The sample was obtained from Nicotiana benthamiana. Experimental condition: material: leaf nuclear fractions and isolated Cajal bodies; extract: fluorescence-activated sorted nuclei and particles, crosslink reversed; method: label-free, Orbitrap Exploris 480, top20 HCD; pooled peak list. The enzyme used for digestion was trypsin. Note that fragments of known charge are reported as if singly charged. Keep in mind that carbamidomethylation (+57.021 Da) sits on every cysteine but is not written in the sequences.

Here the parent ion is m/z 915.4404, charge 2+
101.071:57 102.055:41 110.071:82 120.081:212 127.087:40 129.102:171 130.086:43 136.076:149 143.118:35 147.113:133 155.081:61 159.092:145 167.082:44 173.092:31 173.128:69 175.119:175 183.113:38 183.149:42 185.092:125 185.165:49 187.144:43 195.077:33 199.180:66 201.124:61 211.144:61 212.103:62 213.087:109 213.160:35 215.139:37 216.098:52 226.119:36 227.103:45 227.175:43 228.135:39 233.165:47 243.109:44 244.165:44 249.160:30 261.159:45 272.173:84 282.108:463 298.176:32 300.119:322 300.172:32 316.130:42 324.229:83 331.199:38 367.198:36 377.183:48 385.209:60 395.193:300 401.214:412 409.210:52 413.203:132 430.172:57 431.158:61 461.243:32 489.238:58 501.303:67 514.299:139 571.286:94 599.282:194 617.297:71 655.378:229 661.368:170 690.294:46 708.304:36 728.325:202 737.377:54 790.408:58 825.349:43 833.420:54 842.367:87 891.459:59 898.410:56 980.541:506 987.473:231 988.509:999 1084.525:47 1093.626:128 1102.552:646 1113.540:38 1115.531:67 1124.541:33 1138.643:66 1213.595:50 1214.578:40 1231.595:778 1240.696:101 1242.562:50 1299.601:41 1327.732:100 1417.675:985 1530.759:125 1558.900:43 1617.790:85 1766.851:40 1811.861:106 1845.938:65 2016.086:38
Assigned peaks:
102.055: imm E
120.081: imm F
159.092: imm W
173.128: internal SI-CO
175.119: y1
183.113: internal SI-H2O
183.149: internal LP-CO
185.092: a2
195.077: b2-H2O
201.124: internal SI
211.144: internal LP
212.103: internal NP
213.087: b2
227.103: internal PE
233.165: internal FL-CO
261.159: internal FL
272.173: internal IW-CO
282.108: b3-H2O
298.176: internal PSI
300.119: b3
300.172: internal IW
316.130: internal WE
385.209: a4
395.193: b4-H2O
401.214: y3
413.203: b4
430.172: internal WEN
514.299: y4
571.286: a5
599.282: b5
661.368: y5
728.325: b6
790.408: y6
825.349: b7-NH3
842.367: b7
891.459: y7
988.509: y8
1102.552: y9
1213.595: y10-H2O
1214.578: y10-NH3
1231.595: y10
1417.675: y11
1530.759: y12
1617.790: y13
First choice: DPSIWENPTEFLPER (very high, 99%)
Share of listed intensity explained: 66% | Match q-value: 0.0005 | From protein: Flavonoid 3'-monooxygenase CYP75B137 (LOC107759080, A0A1S3WXP3) | Location: 431-445 | Stretches of unproven order: D1-P2, P13-E14